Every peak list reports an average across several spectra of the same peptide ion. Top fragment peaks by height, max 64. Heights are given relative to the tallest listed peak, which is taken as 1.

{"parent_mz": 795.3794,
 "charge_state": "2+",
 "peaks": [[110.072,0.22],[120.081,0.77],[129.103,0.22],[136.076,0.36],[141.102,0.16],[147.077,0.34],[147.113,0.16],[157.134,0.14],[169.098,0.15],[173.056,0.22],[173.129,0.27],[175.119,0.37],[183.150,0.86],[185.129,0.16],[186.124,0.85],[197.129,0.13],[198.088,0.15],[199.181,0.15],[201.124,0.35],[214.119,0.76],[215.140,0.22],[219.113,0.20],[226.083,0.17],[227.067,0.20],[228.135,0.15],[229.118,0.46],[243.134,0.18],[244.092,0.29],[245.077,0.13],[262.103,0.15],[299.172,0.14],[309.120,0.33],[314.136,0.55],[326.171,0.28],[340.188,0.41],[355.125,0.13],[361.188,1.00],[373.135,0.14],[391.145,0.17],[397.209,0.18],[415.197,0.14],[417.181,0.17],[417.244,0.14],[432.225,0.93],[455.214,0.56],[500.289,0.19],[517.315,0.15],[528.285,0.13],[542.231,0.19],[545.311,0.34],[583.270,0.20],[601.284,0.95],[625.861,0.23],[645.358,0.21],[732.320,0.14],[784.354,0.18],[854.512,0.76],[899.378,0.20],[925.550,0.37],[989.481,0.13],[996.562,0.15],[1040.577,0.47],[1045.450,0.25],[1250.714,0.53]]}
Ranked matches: {"NVFALPTDMPIEDGA": 0.99}
Mods: none
Molecular formula: C70H108N16O24S
Theoretical neutral mass: 1588.7443 Da
Bond coverage: 9 of 14
Protein match: Galactitol 1-phosphate 5-dehydrogenase (gatD, P0A9S3)
Taxon: Escherichia coli
Order not shown by the fragments: N1-V2, P6-D8, P10-I11, G14-A15
Peak labels:
ion	m/z
b3+	361.188
y6+	601.284
b4+	432.225
a2+	186.124
imm(F)	120.081
b2+	214.119
internal PIED	455.214
internal PTD	314.136
internal PIE	340.188
y2+	147.077
b5+	545.311
y3-H2O+	244.092
y10+	1045.450
y6-H2O+	583.270
internal PTDMP	542.231
y4+	391.145
a5+	517.315
y3+	262.103
y4-H2O+	373.135
b4-NH3+	415.197
y7+	732.320
b5-NH3+	528.285
b9+	989.481

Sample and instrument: Source species: Escherichia coli. Precursor fragmentation: HCD.